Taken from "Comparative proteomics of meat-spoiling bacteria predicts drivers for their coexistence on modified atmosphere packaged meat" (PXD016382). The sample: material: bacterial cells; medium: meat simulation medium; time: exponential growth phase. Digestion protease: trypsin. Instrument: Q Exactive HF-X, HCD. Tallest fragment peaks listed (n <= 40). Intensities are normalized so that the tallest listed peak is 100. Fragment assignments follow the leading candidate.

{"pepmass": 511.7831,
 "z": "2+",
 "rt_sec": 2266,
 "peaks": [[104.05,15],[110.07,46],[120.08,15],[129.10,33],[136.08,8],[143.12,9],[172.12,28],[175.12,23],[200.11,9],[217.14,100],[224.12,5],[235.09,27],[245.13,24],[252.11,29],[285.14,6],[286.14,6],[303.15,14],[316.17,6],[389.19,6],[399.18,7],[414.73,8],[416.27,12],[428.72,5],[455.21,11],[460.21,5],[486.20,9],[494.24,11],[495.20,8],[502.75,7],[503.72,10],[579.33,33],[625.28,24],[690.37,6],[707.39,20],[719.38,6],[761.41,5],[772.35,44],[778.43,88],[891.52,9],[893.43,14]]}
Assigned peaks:
* 104.05 = imm(M)
* 136.08 = imm(Y)
* 175.12 = y1
* 200.11 = internal AQ
* 217.14 = a2
* 245.13 = b2
* 316.17 = b3
* 416.27 = y4
* 579.33 = y5
* 690.37 = y6-NH3
* 707.39 = y6
* 761.41 = y7-NH3
* 778.43 = y7
* 891.52 = y8
Sequence: MIAQYAVAR, 99%
Molecular formula: C45H75N13O12S
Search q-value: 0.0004